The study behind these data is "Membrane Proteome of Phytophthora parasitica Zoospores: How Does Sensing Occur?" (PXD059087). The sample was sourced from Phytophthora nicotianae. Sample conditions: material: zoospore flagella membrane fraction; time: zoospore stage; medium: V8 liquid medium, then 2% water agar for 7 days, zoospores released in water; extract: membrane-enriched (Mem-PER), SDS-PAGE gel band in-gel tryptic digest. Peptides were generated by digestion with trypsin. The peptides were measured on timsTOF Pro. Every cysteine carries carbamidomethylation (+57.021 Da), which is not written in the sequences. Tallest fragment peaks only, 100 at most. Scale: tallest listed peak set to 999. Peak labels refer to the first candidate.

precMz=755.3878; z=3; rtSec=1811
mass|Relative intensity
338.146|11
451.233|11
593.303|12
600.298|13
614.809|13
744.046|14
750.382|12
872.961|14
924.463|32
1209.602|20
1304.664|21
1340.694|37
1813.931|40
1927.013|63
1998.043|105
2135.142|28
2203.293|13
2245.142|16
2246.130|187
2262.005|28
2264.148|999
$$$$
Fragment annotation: y7 at 924.463, y16 at 1813.931, y17 +L at 1927.013, y18 +A at 1998.043, y19 +H at 2135.142, b3 +EHA at 338.146, b4 +L at 451.233, b6 +AA at 593.303, b13 at 1340.694, b12-H2O at 1209.602, p at 2264.148
Best hit: EHALAATGPIHELPDYNFIR [0.90]
Modifications: none; Theoretical neutral mass: 2263.1386 Da; Precursor mass error: +1.3 ppm; Backbone bonds with an ion: 6 of 19; Observed mass: 2263.142 Da; Residues the ladder does not order: T7-L13, P14-R20